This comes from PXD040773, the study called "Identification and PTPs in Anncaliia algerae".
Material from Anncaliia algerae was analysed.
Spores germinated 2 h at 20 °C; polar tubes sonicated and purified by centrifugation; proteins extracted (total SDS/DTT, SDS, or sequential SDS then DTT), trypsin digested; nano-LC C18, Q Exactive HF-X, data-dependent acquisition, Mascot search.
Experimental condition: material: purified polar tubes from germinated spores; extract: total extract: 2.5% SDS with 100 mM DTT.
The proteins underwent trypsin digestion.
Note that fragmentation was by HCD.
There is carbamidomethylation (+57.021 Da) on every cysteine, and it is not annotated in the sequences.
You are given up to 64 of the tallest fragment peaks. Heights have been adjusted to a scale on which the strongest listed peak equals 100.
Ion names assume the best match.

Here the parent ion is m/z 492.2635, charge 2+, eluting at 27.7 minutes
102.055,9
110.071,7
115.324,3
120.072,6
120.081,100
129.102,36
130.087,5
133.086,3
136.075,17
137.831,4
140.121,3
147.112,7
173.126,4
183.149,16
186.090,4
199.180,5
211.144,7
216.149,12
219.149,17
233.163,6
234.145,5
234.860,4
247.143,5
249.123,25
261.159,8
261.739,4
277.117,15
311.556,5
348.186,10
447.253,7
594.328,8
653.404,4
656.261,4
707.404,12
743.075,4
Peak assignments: 120.081 [F immonium] | 129.102 [y1-H2O] | 249.123 [a2] | 219.149 [int(FV-CO)] | 277.117 [b2] | 707.404 [y6] | 348.186 [y3] | 102.055 [E immonium] | 261.159 [int(LF)] | 594.328 [y5] | 447.253 [y4] | 147.112 [y1] | 233.163 [int(LF-CO)] | 234.145 [y2] | 247.143 [int(FV)] | 130.087 [y1-NH3]
Candidates, best first:
  FELFVNSK [99%]
PTMs: none | Monoisotopic mass: 982.5124 Da | Error: +0.1 ppm | Backbone bonds with an ion: 6 of 7 | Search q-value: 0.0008 | Neutral mass: 982.512 Da | Order not shown by the fragments: F1-E2